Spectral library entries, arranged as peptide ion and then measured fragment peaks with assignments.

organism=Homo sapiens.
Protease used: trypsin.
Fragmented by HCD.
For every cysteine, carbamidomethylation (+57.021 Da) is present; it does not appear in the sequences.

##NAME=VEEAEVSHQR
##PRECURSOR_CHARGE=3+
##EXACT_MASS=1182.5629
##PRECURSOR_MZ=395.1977
  100.0513  6
  102.0556  28 E immonium
  102.0669  6
  110.0720  9 H immonium
  114.0667  13
  115.0621  6
  117.0776  7
  139.0728  5
  140.0572  6
  142.0614  5
  142.2104  4
  145.0723  30
  155.0819  6
  157.0724  16
  158.0676  5
  173.0926  16 EA-CO internal
  175.1195  26 y1
  183.1134  6
  186.0988  6
  201.0875  27 EA internal
  201.1100  4
  201.1238  67 a2
  210.0257  16
  210.3294  30
  210.3358  65
  211.5859  5
  212.0891  6
  216.1211  4
  217.1048  9
  220.9266  19
  229.1050  8
  229.1188  39 b2
  231.0979  6 EE-CO internal
  253.6022  17
  259.0928  7 EE internal
  264.1378  6 y4++
  264.9529  5
  272.1105  5
  273.1422  15
  280.8679  7
  284.1239  5
  301.1366  5
  303.1777  20 y2
  312.1188  18 EEA-H2O internal
  313.6723  6 y5++
  319.9697  4
  330.1303  8 EEA internal
  369.1888  15 y6-H2O++
  372.9350  5
  377.9622  6
  378.1927  5 y6++
  413.7125  36 y7++
  422.1810  9
  440.2370  15 y3
  441.1622  7
  469.2281  59 y8-H2O++
  478.2327  15 y8++
  524.7437  5
  527.2689  100 y4
  533.7509  37 y9-H2O++
  542.7563  27 y9++
  626.3384  50 y5
  755.3809  53 y6
  826.4167  30 y7
END
Assignment confidence: near certain, 99%